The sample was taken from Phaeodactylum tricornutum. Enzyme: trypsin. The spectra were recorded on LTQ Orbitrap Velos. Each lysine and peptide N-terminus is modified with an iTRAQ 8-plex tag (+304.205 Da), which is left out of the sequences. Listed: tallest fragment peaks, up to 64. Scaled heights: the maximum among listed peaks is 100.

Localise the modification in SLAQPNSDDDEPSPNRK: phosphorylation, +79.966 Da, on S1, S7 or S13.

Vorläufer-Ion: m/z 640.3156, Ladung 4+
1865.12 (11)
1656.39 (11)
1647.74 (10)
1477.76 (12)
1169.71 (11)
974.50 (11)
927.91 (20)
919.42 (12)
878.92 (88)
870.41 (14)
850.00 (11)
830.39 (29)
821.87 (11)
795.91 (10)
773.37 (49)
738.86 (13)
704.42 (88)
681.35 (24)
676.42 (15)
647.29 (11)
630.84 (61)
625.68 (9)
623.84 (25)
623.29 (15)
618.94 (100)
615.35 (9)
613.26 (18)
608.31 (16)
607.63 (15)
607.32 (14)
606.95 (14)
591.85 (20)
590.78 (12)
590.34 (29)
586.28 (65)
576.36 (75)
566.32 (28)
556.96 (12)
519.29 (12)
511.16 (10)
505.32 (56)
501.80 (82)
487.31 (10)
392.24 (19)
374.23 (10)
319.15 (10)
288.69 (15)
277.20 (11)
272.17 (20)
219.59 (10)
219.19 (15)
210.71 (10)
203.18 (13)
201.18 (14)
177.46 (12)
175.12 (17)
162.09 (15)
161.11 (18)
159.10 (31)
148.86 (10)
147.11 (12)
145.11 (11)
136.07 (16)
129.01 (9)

b3 at 576.36, y13(3+) at 618.94 and b4 at 704.42 will fit S7 but will not fit S1. Placement on S7 fits y6(2+) at 501.80, y7(2+) at 566.32 and y8(2+) at 623.84; placement on S13 does not. The location is S7: SLAQPNS[Phospho]DDDEPSPNRK.

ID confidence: very strong, 99%
Fragment annotation:
m/z 392.24: b1
m/z 487.31: b2-H2O
m/z 501.80: y6(2+)
m/z 505.32: b2
m/z 566.32: y7(2+)
m/z 576.36: b3
m/z 618.94: y13(3+)
m/z 623.84: y8(2+)
m/z 681.35: y9(2+)
m/z 704.42: b4
m/z 738.86: y10(2+)
m/z 773.37: y11-H3PO4(2+)
m/z 830.39: y12-H3PO4(2+)
m/z 878.92: y13-H3PO4(2+)
m/z 927.91: y13(2+)